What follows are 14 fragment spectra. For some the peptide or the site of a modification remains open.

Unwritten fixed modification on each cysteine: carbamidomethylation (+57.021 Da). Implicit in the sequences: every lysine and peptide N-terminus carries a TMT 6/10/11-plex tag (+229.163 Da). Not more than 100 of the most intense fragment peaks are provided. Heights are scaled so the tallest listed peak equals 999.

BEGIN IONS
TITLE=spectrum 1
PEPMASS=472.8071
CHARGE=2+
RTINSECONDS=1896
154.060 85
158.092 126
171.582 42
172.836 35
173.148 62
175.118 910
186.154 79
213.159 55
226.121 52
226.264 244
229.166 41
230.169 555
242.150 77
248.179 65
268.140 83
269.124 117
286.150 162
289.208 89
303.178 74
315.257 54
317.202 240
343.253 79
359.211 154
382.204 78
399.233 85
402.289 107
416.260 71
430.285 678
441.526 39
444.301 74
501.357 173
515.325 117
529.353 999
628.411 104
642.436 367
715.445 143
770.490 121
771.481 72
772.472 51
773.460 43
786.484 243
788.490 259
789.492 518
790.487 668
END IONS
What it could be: not identified
Observed mass: 943.600 Da

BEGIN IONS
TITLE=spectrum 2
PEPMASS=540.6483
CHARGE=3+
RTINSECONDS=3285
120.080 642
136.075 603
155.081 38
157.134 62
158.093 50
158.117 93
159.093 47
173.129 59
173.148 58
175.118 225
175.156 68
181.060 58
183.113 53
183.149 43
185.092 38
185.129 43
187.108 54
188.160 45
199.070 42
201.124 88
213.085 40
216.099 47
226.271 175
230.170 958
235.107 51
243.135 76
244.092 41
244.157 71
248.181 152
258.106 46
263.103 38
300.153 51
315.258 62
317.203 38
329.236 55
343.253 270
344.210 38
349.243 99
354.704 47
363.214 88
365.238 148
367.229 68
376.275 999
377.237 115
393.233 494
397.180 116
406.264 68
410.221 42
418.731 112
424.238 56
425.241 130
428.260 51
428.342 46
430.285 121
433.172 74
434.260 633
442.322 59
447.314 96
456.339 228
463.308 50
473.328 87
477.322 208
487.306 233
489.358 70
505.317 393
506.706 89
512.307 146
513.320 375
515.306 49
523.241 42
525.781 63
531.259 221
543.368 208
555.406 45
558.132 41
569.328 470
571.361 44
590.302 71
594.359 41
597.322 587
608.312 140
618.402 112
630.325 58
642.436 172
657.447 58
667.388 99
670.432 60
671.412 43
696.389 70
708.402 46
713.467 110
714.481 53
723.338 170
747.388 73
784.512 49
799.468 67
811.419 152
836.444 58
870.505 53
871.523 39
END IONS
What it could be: unassigned
Observed mass: 1618.923 Da

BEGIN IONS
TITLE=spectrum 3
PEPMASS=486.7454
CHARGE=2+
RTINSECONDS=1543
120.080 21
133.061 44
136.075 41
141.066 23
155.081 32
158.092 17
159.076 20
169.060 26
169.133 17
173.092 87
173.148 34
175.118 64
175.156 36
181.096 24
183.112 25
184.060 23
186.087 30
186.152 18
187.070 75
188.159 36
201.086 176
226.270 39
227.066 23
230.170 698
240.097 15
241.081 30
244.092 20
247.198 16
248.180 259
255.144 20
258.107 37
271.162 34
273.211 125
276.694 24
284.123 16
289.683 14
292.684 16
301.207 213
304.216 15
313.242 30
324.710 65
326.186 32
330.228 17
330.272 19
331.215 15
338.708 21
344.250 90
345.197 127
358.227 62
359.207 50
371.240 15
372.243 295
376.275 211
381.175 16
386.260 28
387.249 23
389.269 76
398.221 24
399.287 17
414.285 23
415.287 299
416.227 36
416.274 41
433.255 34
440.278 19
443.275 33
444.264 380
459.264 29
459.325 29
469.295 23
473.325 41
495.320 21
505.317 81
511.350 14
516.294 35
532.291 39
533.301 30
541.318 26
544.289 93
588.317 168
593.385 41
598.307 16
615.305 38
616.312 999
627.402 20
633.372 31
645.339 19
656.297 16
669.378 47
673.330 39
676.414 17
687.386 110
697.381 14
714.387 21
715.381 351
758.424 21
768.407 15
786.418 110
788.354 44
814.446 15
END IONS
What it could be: unassigned
Observed mass: 971.476 Da

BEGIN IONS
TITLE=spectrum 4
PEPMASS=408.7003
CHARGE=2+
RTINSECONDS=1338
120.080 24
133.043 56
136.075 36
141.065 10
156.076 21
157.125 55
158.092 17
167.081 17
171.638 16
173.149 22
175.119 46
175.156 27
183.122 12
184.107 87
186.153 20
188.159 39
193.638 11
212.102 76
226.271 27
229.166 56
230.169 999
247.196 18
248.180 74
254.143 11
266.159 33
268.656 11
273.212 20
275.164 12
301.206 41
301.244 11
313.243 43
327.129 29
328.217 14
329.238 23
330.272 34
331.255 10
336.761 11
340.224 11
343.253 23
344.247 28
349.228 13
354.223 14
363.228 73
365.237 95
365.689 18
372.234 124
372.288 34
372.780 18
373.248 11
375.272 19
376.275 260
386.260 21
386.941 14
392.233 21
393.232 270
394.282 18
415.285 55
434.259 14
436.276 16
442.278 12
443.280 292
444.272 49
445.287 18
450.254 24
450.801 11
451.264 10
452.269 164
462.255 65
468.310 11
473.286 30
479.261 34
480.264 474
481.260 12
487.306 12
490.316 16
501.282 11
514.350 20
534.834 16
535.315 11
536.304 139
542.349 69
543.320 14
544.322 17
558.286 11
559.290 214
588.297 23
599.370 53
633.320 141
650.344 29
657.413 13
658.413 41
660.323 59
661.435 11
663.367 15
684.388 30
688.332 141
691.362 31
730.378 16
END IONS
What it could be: unknown
Observed mass: 815.386 Da

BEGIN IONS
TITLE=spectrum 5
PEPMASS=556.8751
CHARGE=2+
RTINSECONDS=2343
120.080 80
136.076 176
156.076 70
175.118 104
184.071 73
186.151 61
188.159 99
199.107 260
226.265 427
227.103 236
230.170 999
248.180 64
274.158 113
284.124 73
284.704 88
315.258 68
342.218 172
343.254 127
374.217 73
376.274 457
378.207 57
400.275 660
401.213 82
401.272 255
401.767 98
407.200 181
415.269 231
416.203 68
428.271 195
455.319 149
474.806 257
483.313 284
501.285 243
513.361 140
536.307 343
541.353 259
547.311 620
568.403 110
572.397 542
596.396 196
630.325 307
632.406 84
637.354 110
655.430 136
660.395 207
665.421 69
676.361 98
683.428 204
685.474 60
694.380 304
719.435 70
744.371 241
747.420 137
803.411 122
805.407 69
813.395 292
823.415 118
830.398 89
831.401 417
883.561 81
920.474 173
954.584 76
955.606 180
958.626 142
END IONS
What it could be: no reliable match
Observed mass: 1111.736 Da

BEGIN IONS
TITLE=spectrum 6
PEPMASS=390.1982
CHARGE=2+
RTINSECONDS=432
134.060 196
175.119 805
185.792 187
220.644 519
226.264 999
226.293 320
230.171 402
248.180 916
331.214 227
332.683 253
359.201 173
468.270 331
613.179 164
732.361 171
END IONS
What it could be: no reliable match
Observed mass: 778.382 Da

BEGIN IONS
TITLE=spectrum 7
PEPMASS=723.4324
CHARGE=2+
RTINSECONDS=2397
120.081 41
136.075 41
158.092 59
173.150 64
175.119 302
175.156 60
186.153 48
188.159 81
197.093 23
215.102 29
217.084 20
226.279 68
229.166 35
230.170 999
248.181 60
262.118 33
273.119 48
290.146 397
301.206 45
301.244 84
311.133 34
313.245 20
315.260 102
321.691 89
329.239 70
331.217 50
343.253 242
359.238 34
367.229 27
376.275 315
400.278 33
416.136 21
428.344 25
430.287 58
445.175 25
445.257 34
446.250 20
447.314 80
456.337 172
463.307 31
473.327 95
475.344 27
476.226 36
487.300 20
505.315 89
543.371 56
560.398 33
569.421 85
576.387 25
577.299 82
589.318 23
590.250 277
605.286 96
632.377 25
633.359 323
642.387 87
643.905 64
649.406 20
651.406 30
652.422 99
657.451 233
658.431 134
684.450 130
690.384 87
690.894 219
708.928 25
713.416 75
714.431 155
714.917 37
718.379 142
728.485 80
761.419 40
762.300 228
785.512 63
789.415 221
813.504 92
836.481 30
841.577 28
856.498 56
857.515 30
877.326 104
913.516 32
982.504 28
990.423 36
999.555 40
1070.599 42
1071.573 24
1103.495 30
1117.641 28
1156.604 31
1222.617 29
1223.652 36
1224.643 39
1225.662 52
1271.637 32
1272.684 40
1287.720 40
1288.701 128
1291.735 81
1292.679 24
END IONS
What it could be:
* VTLNGVPCK (0.60)
Observed mass: 1444.850 Da
Matched peaks: cleaved tag 230.170 | a1 301.244 | b1 329.239 | y1 376.275 | b2 430.287 | b3 543.371 | y3 633.359 | b5 714.431 | prec-17(2+) 714.917 | a6 785.512 | b6 813.504 | y7-17 999.555

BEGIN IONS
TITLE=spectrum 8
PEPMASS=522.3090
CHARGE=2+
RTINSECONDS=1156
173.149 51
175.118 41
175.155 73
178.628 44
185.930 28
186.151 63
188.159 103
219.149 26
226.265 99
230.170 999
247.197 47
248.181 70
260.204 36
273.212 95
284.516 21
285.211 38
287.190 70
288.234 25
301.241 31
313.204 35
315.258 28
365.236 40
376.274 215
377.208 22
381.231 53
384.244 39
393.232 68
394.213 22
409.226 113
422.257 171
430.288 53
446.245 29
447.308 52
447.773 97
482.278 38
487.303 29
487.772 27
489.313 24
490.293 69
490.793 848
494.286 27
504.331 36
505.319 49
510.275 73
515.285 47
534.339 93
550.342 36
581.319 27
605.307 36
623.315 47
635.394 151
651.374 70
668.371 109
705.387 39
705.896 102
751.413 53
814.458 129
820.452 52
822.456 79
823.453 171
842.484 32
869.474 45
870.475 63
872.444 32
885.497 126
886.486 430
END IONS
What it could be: not identified
Observed mass: 1042.603 Da

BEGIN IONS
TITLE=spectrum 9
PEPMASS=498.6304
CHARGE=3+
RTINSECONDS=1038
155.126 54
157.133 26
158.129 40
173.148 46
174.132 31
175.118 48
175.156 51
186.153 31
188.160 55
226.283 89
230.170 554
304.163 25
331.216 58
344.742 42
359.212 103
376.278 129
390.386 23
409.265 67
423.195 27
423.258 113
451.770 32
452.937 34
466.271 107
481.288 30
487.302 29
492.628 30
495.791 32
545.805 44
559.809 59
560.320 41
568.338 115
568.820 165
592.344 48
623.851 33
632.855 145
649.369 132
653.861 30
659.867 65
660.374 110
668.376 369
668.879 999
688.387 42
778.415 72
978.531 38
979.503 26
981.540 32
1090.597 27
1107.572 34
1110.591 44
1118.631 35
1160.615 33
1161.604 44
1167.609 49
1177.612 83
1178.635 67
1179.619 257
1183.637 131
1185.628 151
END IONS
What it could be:
* EKEGSEK (0.75)
Observed mass: 1492.869 Da
Matched peaks: cleaved tag 230.170 | a1 331.216 | b1 359.212 | y1 376.278 | b3(2+) 423.258 | b4(2+) 451.770 | y2-18 487.302 | prec-18(3+) 492.628 | b6(2+) 559.809 | y6(2+) 568.338 | y3 592.344 | y4 649.369 | y5 778.415 | b6 1118.631

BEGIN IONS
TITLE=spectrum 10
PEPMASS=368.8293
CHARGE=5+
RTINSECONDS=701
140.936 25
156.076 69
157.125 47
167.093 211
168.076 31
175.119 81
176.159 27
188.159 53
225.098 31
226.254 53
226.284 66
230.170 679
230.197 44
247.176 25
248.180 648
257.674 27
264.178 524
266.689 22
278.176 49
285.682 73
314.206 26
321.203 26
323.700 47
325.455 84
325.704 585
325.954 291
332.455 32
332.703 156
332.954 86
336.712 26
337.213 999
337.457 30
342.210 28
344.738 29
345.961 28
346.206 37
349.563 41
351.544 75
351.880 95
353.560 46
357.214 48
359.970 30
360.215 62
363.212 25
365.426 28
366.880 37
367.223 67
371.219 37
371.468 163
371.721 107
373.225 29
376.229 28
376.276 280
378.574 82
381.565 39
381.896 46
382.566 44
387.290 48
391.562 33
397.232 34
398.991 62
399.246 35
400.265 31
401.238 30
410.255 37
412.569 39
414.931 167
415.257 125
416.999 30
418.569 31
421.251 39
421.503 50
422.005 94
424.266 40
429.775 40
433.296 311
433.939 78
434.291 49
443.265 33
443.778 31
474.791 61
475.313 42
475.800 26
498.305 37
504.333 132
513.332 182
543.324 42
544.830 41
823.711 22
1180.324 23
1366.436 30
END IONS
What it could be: unidentified
Observed mass: 1839.110 Da

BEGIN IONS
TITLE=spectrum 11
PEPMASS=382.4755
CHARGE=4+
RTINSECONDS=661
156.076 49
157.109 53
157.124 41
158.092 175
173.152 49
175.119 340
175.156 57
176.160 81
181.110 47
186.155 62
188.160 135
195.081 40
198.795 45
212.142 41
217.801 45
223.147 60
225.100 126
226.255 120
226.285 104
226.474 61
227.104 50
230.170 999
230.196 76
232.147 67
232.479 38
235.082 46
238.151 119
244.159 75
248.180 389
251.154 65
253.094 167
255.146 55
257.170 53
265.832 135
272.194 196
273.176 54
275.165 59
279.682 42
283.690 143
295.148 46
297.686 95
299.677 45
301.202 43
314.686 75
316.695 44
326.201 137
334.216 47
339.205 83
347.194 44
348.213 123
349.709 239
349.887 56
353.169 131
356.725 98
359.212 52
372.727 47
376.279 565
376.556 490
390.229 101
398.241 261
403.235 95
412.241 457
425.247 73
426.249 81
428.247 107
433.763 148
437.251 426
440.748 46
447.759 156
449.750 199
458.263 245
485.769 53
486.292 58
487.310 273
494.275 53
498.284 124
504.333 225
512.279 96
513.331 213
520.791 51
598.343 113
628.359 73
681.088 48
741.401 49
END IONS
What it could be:
* RAHTQAEQK (0.65)
Observed mass: 1525.873 Da
Matched peaks: b3(3+) 198.795 | cleaved tag 230.170 | b4(3+) 232.479 | y2-17(2+) 244.159 | b5(3+) 275.165 | b3(2+) 297.686 | b4-18(2+) 339.205 | b4(2+) 348.213 | y1 376.279 | b5-18(2+) 403.235 | b5(2+) 412.241 | b6(2+) 447.759 | y6-18(2+) 458.263 | y2-17 487.310 | y2 504.333 | b7(2+) 512.279

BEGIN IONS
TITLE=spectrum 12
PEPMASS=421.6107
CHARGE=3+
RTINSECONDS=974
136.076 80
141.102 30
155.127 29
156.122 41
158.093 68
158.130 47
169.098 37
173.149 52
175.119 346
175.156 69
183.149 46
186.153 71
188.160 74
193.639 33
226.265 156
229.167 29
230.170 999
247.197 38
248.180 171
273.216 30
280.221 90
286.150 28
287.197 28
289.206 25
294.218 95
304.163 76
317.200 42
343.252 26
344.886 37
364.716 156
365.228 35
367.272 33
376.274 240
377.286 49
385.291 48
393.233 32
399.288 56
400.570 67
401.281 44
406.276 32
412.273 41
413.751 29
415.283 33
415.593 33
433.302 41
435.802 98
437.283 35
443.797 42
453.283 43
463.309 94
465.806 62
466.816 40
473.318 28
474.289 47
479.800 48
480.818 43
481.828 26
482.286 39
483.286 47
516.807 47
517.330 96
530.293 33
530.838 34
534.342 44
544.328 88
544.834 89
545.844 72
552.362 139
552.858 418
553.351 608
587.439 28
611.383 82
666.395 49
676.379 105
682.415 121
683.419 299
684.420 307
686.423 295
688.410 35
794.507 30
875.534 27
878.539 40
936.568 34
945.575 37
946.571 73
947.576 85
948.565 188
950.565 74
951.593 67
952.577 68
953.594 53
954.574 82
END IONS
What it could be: unidentified
Observed mass: 1261.810 Da

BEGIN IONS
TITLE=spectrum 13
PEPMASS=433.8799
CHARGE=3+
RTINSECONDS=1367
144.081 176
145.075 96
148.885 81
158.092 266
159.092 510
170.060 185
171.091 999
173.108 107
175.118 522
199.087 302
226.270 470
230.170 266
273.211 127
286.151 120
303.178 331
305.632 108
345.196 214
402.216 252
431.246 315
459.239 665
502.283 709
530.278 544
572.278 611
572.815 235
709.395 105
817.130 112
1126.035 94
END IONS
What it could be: no reliable match
Observed mass: 1298.618 Da

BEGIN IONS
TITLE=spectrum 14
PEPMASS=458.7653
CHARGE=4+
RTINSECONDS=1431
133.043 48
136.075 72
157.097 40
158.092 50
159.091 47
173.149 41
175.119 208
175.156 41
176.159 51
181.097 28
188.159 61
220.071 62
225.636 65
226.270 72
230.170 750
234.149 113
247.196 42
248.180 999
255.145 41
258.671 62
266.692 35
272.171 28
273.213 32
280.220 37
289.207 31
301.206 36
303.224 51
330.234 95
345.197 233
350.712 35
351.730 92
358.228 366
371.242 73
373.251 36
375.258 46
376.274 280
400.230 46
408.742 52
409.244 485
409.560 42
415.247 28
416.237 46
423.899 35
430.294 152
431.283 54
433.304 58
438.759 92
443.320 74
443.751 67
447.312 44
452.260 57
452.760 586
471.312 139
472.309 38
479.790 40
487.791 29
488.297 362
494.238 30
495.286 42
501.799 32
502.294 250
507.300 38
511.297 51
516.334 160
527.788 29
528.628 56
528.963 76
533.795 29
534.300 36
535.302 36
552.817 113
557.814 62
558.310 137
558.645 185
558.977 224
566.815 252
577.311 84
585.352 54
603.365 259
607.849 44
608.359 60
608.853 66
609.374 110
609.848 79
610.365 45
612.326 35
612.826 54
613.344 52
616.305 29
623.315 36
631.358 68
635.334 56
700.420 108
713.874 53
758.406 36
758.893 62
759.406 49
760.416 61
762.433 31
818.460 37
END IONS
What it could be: unknown
Observed mass: 1831.032 Da

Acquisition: Sampled organism(s): Homo sapiens. Sample conditions: strain: SaOS-2; material: osteosarcoma cells; tmt mix: MST4 overexpression and empty vector control, three replicates each. The proteins underwent trypsin digestion. Instrument: Orbitrap Fusion, HCD.